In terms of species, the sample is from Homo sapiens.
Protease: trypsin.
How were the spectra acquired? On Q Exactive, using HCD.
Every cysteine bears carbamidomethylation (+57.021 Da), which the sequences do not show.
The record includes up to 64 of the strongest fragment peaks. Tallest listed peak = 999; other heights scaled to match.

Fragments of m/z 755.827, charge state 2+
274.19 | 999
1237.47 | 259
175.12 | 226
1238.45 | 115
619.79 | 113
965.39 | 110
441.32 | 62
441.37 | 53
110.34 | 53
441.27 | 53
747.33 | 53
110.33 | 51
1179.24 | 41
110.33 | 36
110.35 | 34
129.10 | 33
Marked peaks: none made
Proposed peptide: unidentified